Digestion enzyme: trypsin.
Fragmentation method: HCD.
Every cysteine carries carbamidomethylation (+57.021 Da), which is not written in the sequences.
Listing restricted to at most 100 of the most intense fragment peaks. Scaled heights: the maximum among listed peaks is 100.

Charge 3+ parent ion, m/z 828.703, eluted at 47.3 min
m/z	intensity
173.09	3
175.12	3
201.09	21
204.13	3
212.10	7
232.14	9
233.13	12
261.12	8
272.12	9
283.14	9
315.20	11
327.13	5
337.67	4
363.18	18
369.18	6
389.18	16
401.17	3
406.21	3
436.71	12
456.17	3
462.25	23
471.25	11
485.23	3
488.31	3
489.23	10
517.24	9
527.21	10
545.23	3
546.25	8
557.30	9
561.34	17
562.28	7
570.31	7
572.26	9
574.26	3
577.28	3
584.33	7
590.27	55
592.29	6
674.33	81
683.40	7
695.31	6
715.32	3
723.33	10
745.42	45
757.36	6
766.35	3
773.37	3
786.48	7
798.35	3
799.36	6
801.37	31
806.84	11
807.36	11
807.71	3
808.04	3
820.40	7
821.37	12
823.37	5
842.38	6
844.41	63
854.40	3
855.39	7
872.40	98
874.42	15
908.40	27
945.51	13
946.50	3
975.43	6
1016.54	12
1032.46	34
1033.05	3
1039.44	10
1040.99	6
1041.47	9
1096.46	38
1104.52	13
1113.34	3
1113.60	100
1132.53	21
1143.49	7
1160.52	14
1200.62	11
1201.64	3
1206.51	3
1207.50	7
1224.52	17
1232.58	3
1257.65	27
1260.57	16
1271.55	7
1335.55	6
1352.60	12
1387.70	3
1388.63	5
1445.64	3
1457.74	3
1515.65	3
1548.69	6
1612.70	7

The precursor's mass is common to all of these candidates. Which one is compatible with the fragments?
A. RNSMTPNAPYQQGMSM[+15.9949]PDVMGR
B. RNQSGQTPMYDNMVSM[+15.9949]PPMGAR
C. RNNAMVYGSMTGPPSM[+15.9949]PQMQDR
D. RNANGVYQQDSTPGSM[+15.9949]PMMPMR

Candidate A: RNSMTPNAPYQQGMSM[+15.9949]PDVMGR. For the b and y ions, the match counts are 28 for A, 2 for B, 1 for C and 1 for D.

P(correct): 99%
Assigned peaks: y1 +R (175.12); y2 +G (232.14); y3 +M (363.18); y4 +V (462.25); y5 +D (577.28); y6 +P (674.33); y6 2+ (337.67); y7 +M[+15.9949] (821.37); y8 +S (908.40); y9 +M (1039.44); y10 +G (1096.46); y11 +Q (1224.52); y12 +Q (1352.60); y13 +Y (1515.65); y14 +P (1612.70); y14 2+ (806.84); y15 2+ +A (842.38); b4 (489.23); b5 +T (590.27); b7 +PN (801.37); b8 +A (872.40); b8 2+ (436.71); b9 2+ +P (485.23); b10 +Y (1132.53); b11 +Q (1260.57); b12 +Q (1388.63); b13 +G (1445.64); b13 2+ (723.33); y7-CH4SO (757.36); y9-CH4SO (975.43); y10-CH4SO (1032.46); y11-CH4SO (1160.52); y11-H2O (1206.51); y11-NH3 (1207.50); y12-NH3 (1335.55); y14-CH4SO (1548.69); y14-NH3 2+ (798.35); b5-H2O (572.26); b8-H2O (854.40); b8-NH3 (855.39); b15-H2O 2+ (823.37); a5 (562.28); a7 (773.37); a8 (844.41); a10 (1104.52); a11 (1232.58); PN internal (212.10); PY-CO internal (233.13); PY internal (261.12); PNA internal (283.14); PYQ internal (389.18); PYQQ internal (517.24); PYQQG internal (574.26)